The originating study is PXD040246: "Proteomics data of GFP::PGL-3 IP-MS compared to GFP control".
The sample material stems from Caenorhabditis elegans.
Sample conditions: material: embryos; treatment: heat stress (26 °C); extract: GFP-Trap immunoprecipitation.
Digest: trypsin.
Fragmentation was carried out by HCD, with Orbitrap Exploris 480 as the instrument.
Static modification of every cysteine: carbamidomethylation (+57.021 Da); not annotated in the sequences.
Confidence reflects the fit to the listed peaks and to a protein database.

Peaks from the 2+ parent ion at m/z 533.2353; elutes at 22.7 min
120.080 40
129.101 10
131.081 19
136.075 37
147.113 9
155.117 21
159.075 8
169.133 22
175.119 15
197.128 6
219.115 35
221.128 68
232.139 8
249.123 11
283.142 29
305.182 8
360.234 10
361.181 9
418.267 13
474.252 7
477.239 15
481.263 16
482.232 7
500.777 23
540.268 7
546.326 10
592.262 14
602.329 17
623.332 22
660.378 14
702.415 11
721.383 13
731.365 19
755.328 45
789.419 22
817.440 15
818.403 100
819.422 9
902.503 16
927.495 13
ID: FYYDASSGR 99%
Chemical formula: C48H64N12O16
Theoretical neutral mass: 1064.4563 Da
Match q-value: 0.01
From protein: Kunitz/Bovine pancreatic trypsin inhibitor domain protein (CELE_R12A1.3, O16701)
Species: Caenorhabditis elegans
Precursor neutral mass: 1064.456 Da
Order taken from the database: F1-Y2, A5-S7
Marked peaks: 755.328 -> y7; 120.080 -> imm(F); 136.075 -> imm(Y); 283.142 -> a2; 477.239 -> y5; 175.119 -> y1; 592.262 -> y6; 232.139 -> y2